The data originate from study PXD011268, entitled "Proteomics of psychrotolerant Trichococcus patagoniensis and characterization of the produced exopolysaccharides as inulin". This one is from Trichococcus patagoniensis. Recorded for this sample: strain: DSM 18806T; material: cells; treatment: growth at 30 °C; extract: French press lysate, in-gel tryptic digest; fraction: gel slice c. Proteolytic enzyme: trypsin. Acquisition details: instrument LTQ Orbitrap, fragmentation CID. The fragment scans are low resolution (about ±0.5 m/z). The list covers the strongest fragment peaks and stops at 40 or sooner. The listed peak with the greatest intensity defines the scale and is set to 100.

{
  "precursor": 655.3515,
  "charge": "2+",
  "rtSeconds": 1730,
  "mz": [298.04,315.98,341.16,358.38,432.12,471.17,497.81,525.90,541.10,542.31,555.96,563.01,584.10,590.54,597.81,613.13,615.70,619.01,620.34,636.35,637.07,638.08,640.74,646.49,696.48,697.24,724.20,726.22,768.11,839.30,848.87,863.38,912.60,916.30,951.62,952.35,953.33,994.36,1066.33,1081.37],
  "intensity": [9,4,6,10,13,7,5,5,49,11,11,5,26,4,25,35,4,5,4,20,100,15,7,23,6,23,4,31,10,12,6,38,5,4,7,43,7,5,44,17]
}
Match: DISMHIAAINPK (very strong)
Modified residues: none
Molecular formula: C57H96N16O17S
Monoisotopic mass: 1308.6860 Da
Matched intensity: 67%
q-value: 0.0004
Organism: Trichococcus patagoniensis
Measured neutral mass: 1308.688 Da
Fragment ions: y10++ (541.10); b10+ (1066.33); b9+ (952.35); y8+ (863.38); y6+ (613.13); y7+ (726.22); b5+ (584.10); y11++ (597.81); prec-H2O++ (646.49); b6+ (697.24); y10+ (1081.37); y8++ (432.12); b8+ (839.30); a5+ (555.96); b7+ (768.11); b3-H2O+ (298.04); y4+ (471.17); b9+ isotope (953.33); y3-NH3+ (341.16); y9+ (994.36); y9++ (497.81); b3+ (315.98)